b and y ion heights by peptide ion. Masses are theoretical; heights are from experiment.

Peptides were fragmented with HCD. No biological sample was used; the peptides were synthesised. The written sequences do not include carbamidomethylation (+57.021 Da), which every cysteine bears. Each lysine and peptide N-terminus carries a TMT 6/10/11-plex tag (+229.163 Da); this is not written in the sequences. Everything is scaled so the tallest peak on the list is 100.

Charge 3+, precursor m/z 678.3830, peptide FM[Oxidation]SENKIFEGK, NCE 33
[
(376.276 10) (y1)
(377.239 48) (b1)
(433.297 88) (y2)
(524.274 5) (b2)
(562.340 45) (y3)
(590.379 21) (y6++)
(606.328 54) (b6++)
(647.400 70) (y7++)
(662.870 61) (b7++)
(709.408 100) (y4)
(711.922 29) (y8++)
(736.405 17) (b8++)
(740.349 12) (b4)
(755.438 45) (y9++)
(800.926 25) (b9++)
(822.492 23) (y5)
(828.955 18) (y10++)
(829.437 20) (b10++)
(854.392 5) (b5)
]

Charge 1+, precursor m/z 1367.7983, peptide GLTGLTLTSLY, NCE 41
[
(287.192 53) (b1)
(295.165 1) (y2)
(400.276 48) (b2)
(501.323 45) (b3)
(558.345 100) (b4)
(671.429 57) (b5)
(772.477 37) (b6)
(885.561 8) (b7)
(986.608 3) (b8)
]

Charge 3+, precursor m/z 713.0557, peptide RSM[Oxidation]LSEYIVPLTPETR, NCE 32
[
(175.119 7) (y1)
(276.167 12) (y2)
(407.227 17) (y7++)
(456.761 2) (y8++)
(475.252 15) (b6++)
(502.262 12) (y4)
(556.784 37) (b7++)
(603.310 15) (y5)
(613.326 41) (b8++)
(662.860 27) (b9++)
(716.394 10) (y6)
(813.446 100) (y7)
(912.515 17) (y8)
(949.497 5) (b6)
(1025.599 5) (y9)
(1112.561 7) (b7)
(1225.645 7) (b8)
(1324.713 5) (b9)
]

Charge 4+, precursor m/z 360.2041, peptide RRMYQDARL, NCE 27
[
(132.102 4) (y1)
(181.462 3) (b2+++)
(225.142 4) (b3+++)
(271.690 5) (b2++)
(288.203 10) (y2)
(322.183 9) (b5+++)
(359.240 56) (y3)
(360.525 80) (b6+++)
(384.204 4) (b7+++)
(418.742 38) (b4++)
(474.267 100) (y4)
(540.285 6) (b6++)
(575.803 4) (b7++)
(602.326 5) (y5)
(765.389 5) (y6)
]

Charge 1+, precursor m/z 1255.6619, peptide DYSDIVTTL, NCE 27
[
(345.197 9) (b1)
(508.260 11) (b2)
(595.292 9) (b3)
(710.319 72) (b4)
(823.404 71) (b5)
(922.472 100) (b6)
(1023.520 37) (b7)
(1124.567 23) (b8)
]

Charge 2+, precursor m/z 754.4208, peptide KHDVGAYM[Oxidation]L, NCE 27
[
(279.137 14) (y2)
(442.201 9) (y3)
(469.795 23) (b4++)
(498.306 14) (b5++)
(533.824 44) (b6++)
(570.259 2) (y5)
(587.428 9) (b1)
(615.356 84) (b7++)
(669.328 10) (y6)
(688.873 100) (b8++)
(724.487 7) (b2)
(839.514 20) (b3)
(921.413 5) (y8)
(938.582 7) (b4)
(995.604 2) (b5)
(1066.641 10) (b6)
(1229.704 10) (b7)
]

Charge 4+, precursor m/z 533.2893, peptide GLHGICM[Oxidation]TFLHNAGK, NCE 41
[
(269.171 86) (b3++)
(287.192 27) (b1)
(297.682 89) (b4++)
(354.224 20) (b5++)
(376.276 28) (y1)
(378.222 24) (y5++)
(400.276 100) (b2)
(433.297 73) (y2)
(434.239 39) (b6++)
(504.334 73) (y3)
(507.757 17) (b7++)
(537.335 30) (b3)
(558.281 13) (b8++)
(594.356 52) (b4)
(618.377 84) (y4)
(631.815 4) (b9++)
(688.357 1) (b10++)
(707.440 27) (b5)
(712.355 2) (y10++)
(755.436 30) (y5)
(756.886 2) (b11++)
(867.471 4) (b6)
(868.520 7) (y6)
(1015.589 3) (y7)
(1116.636 1) (y8)
]

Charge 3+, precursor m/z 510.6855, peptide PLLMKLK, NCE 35
[
(376.276 80) (y1)
(423.812 20) (y3++)
(440.307 40) (b2)
(489.333 100) (y4++)
(521.348 40) (b5++)
(545.875 100) (y5++)
(553.391 40) (b3)
(577.890 40) (b6++)
(602.417 40) (y6++)
]

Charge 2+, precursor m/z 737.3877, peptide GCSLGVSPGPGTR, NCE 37
[
(175.119 66) (y1)
(276.167 6) (y2)
(287.192 36) (b1)
(333.188 3) (y3)
(414.222 6) (y9++)
(430.241 25) (y4)
(447.222 36) (b2)
(487.262 10) (y5)
(534.254 50) (b3)
(584.315 65) (y6)
(647.338 43) (b4)
(671.347 39) (y7)
(704.360 100) (b5)
(770.416 11) (y8)
(803.428 82) (b6)
(827.437 45) (y9)
(890.460 86) (b7)
(940.521 19) (y10)
(987.513 2) (b8)
(1027.553 21) (y11)
(1044.535 24) (b9)
(1187.584 14) (y12)
(1198.609 3) (b11)
(1299.656 12) (b12)
]

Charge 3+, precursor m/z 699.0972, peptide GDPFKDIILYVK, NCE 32
[
(376.276 18) (y1)
(402.219 64) (b2)
(475.344 18) (y2)
(559.816 73) (b6++)
(616.358 36) (b7++)
(638.407 27) (y3)
(672.900 45) (b8++)
(729.442 36) (b9++)
(751.492 27) (y4)
(810.974 18) (b10++)
(847.536 100) (y10++)
(864.576 18) (y5)
(977.660 18) (y6)
]